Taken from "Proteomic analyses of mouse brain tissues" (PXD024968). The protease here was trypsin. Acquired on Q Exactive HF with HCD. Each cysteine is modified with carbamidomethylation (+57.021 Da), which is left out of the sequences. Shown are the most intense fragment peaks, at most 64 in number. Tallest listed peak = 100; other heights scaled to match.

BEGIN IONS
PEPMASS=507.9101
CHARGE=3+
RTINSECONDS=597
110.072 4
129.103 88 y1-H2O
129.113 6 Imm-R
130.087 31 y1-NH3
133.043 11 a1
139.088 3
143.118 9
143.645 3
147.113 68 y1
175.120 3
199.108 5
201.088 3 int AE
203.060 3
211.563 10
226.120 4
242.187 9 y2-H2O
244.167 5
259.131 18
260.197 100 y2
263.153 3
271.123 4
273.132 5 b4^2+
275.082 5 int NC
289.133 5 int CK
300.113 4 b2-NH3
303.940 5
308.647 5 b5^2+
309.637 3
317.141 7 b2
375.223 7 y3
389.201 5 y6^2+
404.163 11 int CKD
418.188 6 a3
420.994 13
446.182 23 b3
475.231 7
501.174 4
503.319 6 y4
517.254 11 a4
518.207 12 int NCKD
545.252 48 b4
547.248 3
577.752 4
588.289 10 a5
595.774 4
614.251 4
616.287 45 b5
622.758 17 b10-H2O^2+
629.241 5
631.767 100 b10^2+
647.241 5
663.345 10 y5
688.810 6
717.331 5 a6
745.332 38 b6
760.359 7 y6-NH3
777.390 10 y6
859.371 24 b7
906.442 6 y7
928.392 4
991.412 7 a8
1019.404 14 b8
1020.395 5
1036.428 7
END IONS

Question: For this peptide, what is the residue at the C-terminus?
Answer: K, that is, lysine.

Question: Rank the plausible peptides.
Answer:
1) CREVAENCKDIK [0.99]

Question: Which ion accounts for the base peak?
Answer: The peak at m/z 631.767 is b10^2+: the first 10 residues (CREVAENCKD), charge 2+.